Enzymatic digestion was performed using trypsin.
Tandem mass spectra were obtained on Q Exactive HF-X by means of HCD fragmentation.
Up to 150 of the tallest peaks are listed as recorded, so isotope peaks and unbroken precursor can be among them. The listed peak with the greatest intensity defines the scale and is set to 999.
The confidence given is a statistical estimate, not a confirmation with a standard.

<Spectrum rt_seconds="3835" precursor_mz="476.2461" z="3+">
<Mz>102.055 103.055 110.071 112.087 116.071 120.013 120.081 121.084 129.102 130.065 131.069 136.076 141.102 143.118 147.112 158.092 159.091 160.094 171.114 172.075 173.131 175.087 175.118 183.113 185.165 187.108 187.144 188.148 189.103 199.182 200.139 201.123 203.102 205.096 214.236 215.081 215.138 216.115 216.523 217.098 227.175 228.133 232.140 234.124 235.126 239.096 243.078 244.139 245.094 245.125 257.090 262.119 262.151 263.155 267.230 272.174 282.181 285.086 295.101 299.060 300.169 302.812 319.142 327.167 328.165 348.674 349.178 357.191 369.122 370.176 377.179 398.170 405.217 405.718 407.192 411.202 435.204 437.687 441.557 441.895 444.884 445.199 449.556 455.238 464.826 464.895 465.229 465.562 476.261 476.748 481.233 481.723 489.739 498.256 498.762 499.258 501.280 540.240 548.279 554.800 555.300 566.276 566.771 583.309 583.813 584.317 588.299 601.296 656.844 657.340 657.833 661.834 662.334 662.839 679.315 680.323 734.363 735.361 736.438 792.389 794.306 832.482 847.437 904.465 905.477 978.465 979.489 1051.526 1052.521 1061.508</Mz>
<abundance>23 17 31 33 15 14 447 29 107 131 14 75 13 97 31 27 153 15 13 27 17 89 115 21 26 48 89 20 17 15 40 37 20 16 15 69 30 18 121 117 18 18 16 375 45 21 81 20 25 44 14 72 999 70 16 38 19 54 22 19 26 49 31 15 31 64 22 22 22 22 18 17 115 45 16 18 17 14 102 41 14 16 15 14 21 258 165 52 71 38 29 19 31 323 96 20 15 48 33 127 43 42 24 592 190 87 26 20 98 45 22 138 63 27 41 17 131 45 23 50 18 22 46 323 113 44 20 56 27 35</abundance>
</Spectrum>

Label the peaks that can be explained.
y1+ +R at 175.118 | y2+ +S at 262.151 | y3+ +D at 377.179 | y4+ +Y at 540.240 | y5++ +R at 348.674 | y6++ +L at 405.217 | y7++ +W at 498.256 | y8++ +I at 554.800 | y9++ +G at 583.309 | y10++ +F at 656.844 | b2+ +NF at 262.119 | b3+ +G at 319.142 | y1-NH3+ at 158.092 | y2-H2O+ at 244.139 | y2-NH3+ at 245.125 | y5-NH3+ at 679.315 | y7-NH3++ at 489.739 | b2-NH3+ at 245.094 | a2+ at 234.124 | internal-GI-CO at 143.118 | internal-GI at 171.114 | internal-FG at 205.096 | internal-IW-CO at 272.174 | internal-IW at 300.169 | internal-GIW at 357.191 | internal-LRYD at 548.279 | immonium R-NH3 at 112.087 | immonium F at 120.081 | immonium Y at 136.076 | immonium W at 159.091 | immonium F isotope at 121.084 | immonium W isotope at 160.094 | a2+ isotope at 235.126 | y2+ isotope at 263.155 | y5++ isotope at 349.178 | y6++ isotope at 405.718 | y7++ isotope at 498.762 | y8++ isotope at 555.300 | y9++ isotope at 583.813 | y9++ 2nd isotope at 584.317 | y10++ isotope at 657.340 | y5-NH3+ isotope at 680.323

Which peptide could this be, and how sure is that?
NFGIWLRYDSR
Estimated probability: 99%

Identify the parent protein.
Large ribosomal subunit protein eL20 (Rpl18a, P62717), residues 77 to 87.

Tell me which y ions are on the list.
y1, y2, y3, y4, y5, y6, y7, y8, y9 and y10.

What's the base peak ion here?
The signal at m/z 262.151 is annotated y2+: the last 2 residues (SR), charge 1+.